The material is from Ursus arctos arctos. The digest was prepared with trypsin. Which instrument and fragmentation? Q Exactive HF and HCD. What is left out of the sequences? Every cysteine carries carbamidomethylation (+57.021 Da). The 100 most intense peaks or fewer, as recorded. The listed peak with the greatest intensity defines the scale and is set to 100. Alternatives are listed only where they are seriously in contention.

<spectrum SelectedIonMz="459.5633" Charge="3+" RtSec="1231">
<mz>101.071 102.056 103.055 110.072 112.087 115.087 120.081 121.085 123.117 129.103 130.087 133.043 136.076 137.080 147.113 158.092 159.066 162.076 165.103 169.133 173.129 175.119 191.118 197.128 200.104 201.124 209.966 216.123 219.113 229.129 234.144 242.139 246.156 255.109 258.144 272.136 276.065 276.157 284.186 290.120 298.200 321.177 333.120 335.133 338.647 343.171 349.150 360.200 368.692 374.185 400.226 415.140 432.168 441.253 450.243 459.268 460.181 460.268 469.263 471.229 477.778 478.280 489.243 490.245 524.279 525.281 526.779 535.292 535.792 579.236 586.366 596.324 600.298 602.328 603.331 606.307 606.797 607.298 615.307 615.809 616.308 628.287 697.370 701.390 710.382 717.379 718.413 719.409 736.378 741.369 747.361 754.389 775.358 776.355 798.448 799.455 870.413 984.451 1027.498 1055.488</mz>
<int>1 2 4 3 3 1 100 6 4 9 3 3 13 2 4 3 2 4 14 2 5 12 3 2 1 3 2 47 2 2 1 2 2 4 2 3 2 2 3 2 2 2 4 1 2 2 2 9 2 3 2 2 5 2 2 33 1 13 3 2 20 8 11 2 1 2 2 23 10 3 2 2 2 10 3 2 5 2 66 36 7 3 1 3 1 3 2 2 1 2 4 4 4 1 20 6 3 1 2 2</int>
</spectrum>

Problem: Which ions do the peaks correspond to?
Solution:
imm. E	102.056
imm. R-17	112.087
imm. F	120.081
imm. F isotope	121.085
imm. C(cam)	133.043
y1-17	158.092
internal-PV-28	169.133
y1	175.119
internal-PV	197.128
y2-17	229.129
y2	246.156
internal-DR	272.136
internal-CD	276.065
b4(2+)	290.120
b5(2+)	338.647
y3-17	343.171
y3	360.200
internal-CDR	432.168
y8-17(2+)	469.263
y4-18	471.229
y8(2+)	477.778
y8(2+) isotope	478.280
y4	489.243
y4 isotope	490.245
y9-17(2+)	526.779
y9(2+)	535.292
y9(2+) isotope	535.792
b4	579.236
y5	602.328
y5 isotope	603.331
y10-18(2+)	606.307
y10-17(2+)	606.797
y10-17(2+) isotope	607.298
y10(2+)	615.307
y10(2+) isotope	615.809
y10(2+) 2nd isotope	616.308
y6	701.390
a6	747.361
b6	775.358
b6 isotope	776.355
y7	798.448
y7 isotope	799.455

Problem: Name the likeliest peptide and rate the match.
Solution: FCDRPVLENAR 99%

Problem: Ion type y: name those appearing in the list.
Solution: y1, y2, y3, y4, y5, y6, y7, y8, y9 and y10.